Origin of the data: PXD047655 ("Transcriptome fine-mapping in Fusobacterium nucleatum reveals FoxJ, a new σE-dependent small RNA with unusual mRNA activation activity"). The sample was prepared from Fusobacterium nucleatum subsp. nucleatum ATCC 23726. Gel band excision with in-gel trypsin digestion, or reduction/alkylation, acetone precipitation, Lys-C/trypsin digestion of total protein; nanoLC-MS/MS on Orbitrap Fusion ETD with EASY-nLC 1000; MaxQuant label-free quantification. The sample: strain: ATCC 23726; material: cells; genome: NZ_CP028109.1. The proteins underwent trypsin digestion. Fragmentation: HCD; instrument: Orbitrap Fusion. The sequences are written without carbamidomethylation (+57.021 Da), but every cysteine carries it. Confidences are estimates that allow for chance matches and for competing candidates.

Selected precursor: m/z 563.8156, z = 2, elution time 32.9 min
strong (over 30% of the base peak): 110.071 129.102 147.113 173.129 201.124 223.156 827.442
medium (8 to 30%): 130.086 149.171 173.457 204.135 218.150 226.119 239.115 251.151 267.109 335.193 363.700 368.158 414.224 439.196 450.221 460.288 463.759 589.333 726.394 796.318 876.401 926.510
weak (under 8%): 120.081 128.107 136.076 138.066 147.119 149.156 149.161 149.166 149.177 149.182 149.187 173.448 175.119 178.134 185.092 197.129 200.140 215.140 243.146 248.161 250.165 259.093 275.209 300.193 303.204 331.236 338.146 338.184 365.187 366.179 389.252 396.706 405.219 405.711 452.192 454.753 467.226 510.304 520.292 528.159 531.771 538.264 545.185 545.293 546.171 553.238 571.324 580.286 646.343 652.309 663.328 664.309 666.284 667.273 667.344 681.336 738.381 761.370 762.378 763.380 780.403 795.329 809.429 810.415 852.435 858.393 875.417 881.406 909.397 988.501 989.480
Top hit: SIVTHEANKK [99%]
Modified residues: none
Molecular formula: C48H83N15O16
Calculated mass: 1125.6142 Da
Matched intensity: 59%
Cleavages seen: 8 of 9
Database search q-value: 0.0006
Protein: Methyltransferase domain protein (HMPREF0397_0624, D5RBN9)
Protein positions: 303-312
Protein's organism: Fusobacterium nucleatum
Termini: one end was not made by the enzyme
Peak identities:
m/z 110.071: imm. H
m/z 129.102: y1-18
m/z 130.086: y1-17
m/z 147.113: y1
m/z 173.129: a2
m/z 201.124: b2
m/z 239.115: internal TH
m/z 243.146: internal NK
m/z 267.109: internal HE
m/z 275.209: y2
m/z 300.193: b3
m/z 338.146: internal HEA
m/z 338.184: internal VTH
m/z 363.700: y6^2+
m/z 368.158: internal THE
m/z 389.252: y3
m/z 405.219: y7-18^2+
m/z 405.711: y7-17^2+
m/z 414.224: y7^2+
m/z 439.196: internal THEA
m/z 452.192: internal HEAN
m/z 454.753: y8-18^2+
m/z 460.288: y4
m/z 463.759: y8^2+
m/z 467.226: internal VTHE
m/z 571.324: y5-18
m/z 589.333: y5
m/z 667.344: b6
m/z 726.394: y6
m/z 738.381: b7
m/z 809.429: y7-18
m/z 810.415: y7-17
m/z 827.442: y7
m/z 926.510: y8